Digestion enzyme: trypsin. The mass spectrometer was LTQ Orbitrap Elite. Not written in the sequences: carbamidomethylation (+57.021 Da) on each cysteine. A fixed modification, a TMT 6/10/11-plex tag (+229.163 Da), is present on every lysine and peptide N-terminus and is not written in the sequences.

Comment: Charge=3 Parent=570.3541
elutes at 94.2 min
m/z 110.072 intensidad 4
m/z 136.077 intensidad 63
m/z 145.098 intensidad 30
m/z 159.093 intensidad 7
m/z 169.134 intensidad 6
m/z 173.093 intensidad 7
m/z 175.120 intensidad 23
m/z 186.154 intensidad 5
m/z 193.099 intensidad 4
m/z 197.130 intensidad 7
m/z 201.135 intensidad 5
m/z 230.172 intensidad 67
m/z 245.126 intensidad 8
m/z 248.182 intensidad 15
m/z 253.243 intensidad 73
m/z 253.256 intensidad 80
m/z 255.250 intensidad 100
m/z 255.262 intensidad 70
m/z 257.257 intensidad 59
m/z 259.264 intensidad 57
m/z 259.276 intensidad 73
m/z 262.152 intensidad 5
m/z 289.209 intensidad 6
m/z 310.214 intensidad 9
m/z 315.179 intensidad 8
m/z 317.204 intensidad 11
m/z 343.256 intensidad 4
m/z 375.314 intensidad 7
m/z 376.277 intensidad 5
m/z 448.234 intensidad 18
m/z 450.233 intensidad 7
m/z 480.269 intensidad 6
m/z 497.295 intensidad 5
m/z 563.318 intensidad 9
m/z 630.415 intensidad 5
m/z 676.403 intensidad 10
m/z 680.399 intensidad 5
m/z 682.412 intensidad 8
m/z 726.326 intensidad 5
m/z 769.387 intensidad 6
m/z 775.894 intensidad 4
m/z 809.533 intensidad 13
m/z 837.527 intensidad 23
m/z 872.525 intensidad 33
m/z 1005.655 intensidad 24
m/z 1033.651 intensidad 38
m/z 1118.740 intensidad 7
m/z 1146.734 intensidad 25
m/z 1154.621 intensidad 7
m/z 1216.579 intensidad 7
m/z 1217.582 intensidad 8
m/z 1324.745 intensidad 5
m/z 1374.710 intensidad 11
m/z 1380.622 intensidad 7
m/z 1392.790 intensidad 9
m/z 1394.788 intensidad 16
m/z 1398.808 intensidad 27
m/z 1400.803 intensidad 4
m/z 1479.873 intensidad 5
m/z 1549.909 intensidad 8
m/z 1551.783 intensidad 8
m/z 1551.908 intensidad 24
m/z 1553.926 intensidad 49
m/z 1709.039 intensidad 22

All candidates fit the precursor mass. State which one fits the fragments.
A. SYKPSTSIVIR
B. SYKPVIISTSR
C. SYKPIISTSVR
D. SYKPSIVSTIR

Answer: B (SYKPVIISTSR). Matched b and y ions: 5 for A, 12 for B, 5 for C and 5 for D.

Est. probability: 0.99
Fragment ions: [(136.077, "imm. Y"), (175.120, "y1"), (230.172, "whole tag"), (245.126, "y2-NH3"), (262.152, "y2"), (289.209, "a1"), (310.214, "PVI internal"), (317.204, "b1"), (450.233, "y4"), (480.269, "b2"), (563.318, "y5"), (630.415, "b7++"), (676.403, "y6"), (809.533, "a3"), (837.527, "b3"), (872.525, "y8"), (1005.655, "a5"), (1033.651, "b5"), (1118.740, "a6"), (1146.734, "b6"), (1709.039, "precursor")]